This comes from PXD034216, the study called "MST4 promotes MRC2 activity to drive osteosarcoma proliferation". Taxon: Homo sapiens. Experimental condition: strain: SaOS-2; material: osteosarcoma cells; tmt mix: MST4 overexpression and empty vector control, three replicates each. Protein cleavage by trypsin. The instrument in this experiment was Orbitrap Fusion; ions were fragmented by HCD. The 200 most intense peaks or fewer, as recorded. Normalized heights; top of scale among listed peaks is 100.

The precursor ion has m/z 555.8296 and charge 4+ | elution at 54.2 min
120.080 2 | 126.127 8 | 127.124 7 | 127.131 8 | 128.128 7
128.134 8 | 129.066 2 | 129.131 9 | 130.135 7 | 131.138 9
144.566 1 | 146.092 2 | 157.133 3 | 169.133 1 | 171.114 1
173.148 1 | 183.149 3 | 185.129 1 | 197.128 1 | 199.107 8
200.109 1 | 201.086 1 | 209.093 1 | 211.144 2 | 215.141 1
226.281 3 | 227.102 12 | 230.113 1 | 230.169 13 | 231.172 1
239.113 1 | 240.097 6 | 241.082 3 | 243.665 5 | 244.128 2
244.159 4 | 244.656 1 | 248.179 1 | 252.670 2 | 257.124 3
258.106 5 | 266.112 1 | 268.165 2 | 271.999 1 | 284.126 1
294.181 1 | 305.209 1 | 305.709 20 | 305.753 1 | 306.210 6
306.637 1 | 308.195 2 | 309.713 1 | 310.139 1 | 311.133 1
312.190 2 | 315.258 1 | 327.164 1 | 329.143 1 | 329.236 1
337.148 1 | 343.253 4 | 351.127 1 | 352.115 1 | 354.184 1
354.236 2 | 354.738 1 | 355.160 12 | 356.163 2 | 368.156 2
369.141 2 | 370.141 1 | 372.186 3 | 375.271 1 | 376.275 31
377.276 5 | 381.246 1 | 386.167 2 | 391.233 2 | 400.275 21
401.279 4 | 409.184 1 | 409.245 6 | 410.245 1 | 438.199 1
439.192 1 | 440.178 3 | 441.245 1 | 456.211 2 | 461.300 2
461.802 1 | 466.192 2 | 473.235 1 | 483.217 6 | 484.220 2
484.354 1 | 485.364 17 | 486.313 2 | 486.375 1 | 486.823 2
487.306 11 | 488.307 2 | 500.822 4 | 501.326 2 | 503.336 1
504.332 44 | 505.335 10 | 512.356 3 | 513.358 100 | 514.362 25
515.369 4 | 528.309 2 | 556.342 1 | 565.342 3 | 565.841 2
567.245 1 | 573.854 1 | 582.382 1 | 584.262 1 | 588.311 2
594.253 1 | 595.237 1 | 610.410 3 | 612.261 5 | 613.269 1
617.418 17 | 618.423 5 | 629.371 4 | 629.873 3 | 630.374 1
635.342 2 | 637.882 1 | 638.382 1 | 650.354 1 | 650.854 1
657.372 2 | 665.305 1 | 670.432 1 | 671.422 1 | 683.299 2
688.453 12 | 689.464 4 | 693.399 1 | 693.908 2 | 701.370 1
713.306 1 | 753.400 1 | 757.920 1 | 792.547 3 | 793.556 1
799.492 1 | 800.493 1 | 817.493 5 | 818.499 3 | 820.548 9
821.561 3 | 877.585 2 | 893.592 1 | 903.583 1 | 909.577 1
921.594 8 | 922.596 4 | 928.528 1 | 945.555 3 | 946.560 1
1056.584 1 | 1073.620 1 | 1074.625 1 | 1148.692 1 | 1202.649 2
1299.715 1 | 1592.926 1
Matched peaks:
- 126.127: reporter ion
- 127.124: reporter ion
- 127.131: reporter ion
- 128.128: reporter ion
- 128.134: reporter ion
- 129.131: reporter ion
- 130.135: reporter ion
- 131.138: reporter ion
- 157.133: internal-AL-CO
- 171.114: internal-GL
- 183.149: internal-LP-CO
- 185.129: internal-AL
- 197.128: internal-LT-H2O
- 199.107: internal-TP
- 200.109: internal-TP isotope
- 201.086: internal-EA
- 209.093: internal-PE-H2O
- 211.144: internal-LP
- 215.141: internal-LT
- 227.102: internal-PE
- 230.113: internal-EQ-CO
- 230.169: whole tag
- 231.172: whole tag isotope
- 240.097: internal-EQ-H2O
- 244.159: y2-NH3++
- 252.670: y2++
- 257.124: internal-QQ
- 258.106: internal-EQ
- 268.165: internal-GLP
- 294.181: internal-PLT-H2O
- 308.195: internal-LPP
- 311.133: internal-QEA-H2O
- 312.190: internal-PLT
- 315.258: a1+
- 329.143: internal-QEA
- 337.148: internal-PEQ-H2O
- 343.253: b1+
- 355.160: internal-PEQ
- 356.163: internal-PEQ isotope
- 368.156: internal-EQQ-H2O
- 376.275: y1+
- 377.276: y1+ isotope
- 386.167: internal-EQQ
- 400.275: b2+
- 401.279: b2+ isotope
- 409.245: internal-PPLT
- 410.245: internal-PPLT isotope
- 483.217: internal-PEQQ
- 484.220: internal-PEQQ isotope
- 485.364: a3+
- 487.306: y2-NH3+
- 488.307: y2-NH3+ isotope
- 504.332: y2+
- 505.335: y2+ isotope
- 513.358: b3+
- 514.362: b3+ isotope
- 515.369: b3+ 2nd isotope
- 528.309: y7-H2O++
- 610.410: b4+
- 612.261: internal-PEQQE
- 613.269: internal-PEQQE isotope
- 617.418: y3+
- 618.423: y3+ isotope
- 635.342: internal-PPLTPE
- 650.354: y9++
- 650.854: y9++ isotope
- 671.422: y4-NH3+
- 683.299: internal-PEQQEA
- 688.453: y4+
- 792.547: a6+
- 793.556: a6+ isotope
- 799.492: y5-H2O+
- 800.493: y5-H2O+ isotope
- 817.493: y5+
- 818.499: y5+ isotope
- 820.548: b6+
- 903.583: b7-H2O+
- 921.594: b7+
- 922.596: b7+ isotope
- 928.528: y6-NH3+
- 945.555: y6+
- 946.560: y6+ isotope
- 1056.584: y7-NH3+
- 1073.620: y7+
- 1074.625: y7+ isotope
- 1202.649: y8+
- 1299.715: y9+
Ranked matches:
1. [TMT6plex]-LGLPPLTPEQQEALQK[TMT6plex] - confident
Formula: C95[13C]8H172N22[15N]2O29
Monoisotopic mass: 2219.2931 Da
Precursor mass error: -1.7 ppm
Bond coverage: 14 of 15
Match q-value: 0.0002
Protein: Poly(U)-binding-splicing factor PUF60 (PUF60, Q9UHX1)
Position in protein: 54-69
Organism: Homo sapiens
Precursor neutral mass: 2219.289 Da